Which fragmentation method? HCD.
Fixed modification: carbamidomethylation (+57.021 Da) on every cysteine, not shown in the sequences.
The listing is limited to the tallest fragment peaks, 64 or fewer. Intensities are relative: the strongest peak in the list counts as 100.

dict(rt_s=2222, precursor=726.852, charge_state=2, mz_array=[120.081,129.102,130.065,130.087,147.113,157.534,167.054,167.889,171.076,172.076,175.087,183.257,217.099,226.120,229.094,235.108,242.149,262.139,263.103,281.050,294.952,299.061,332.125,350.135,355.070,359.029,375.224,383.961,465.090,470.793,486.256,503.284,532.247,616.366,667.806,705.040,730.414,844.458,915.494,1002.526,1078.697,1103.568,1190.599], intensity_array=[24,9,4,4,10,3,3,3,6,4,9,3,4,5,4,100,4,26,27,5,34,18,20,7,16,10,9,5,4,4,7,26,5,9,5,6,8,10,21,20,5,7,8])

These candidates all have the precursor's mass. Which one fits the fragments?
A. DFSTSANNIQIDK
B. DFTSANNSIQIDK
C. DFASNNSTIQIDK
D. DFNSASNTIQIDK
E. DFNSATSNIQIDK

Final answer: A, DFSTSANNIQIDK. b and y ions matched: 13 for A, 8 for B, 7 for C, 7 for D and 8 for E.

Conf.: confident, 99%
Peak assignments: 120.08 (F immonium); 129.10 (y1-H2O); 130.09 (y1-NH3); 147.11 (y1); 229.09 (internal-NN); 235.11 (a2); 242.15 (internal-IQ); 262.14 (y2); 263.10 (b2); 332.13 (b3-H2O); 350.14 (b3); 375.22 (y3); 486.26 (y4-NH3); 503.28 (y4); 616.37 (y5); 730.41 (y6); 844.46 (y7); 915.49 (y8); 1002.53 (y9); 1103.57 (y10); 1190.60 (y11)